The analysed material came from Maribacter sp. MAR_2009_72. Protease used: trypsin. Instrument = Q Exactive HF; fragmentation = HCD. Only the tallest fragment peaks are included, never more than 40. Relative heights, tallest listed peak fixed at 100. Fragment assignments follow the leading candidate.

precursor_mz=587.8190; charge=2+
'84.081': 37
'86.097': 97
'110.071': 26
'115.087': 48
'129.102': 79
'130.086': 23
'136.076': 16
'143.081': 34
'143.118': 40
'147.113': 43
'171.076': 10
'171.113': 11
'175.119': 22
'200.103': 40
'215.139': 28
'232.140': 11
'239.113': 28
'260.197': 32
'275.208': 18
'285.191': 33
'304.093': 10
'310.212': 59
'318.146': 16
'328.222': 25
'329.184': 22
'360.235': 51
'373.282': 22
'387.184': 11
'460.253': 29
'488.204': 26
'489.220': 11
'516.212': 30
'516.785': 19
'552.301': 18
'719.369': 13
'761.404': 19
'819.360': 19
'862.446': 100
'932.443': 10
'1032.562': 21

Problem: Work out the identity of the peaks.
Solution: y(7) 862.446, Imm-L/I 86.097, y(1)-H2O 129.102, a(2) 115.087, y(1) 147.113, b(3) 200.103, Imm-K-NH3 84.081, b(2) 143.081, y(1)-NH3 130.086, y(9) 1032.562, y(9)(2+) 516.785, y(6) 761.404, y(10)(2+) 552.301, y(2) 275.208

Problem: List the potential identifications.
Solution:
#1 AAGITEEDLKK (0.99)

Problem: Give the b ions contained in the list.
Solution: b2 and b3.